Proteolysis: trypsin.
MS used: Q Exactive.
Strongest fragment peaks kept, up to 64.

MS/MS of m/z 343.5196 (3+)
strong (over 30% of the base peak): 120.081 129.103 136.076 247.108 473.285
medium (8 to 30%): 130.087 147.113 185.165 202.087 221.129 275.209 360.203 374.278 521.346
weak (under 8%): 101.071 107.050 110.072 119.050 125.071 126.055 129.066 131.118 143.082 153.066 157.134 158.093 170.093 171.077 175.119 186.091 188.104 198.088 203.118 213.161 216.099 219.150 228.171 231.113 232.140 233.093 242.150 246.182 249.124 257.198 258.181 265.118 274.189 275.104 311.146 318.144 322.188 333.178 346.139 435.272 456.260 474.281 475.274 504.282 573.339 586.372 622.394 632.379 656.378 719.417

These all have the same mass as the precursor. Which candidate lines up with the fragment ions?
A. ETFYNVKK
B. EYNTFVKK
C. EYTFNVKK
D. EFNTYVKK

Choice B, EYNTFVKK.

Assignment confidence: near certain, 99%
Matched peaks:
120.081	F immonium
129.103	y1-H2O
130.087	y1-NH3
136.076	Y immonium
147.113	y1
188.104	internal NT-CO
198.088	internal NT-H2O
216.099	internal NT
221.129	internal TF-CO
228.171	internal VK
231.113	internal TF-H2O
249.124	internal TF
257.198	y2-H2O
258.181	y2-NH3
265.118	a2
275.104	b2-H2O
275.209	y2
374.278	y3
521.346	y4
622.394	y5
719.417	y6-NH3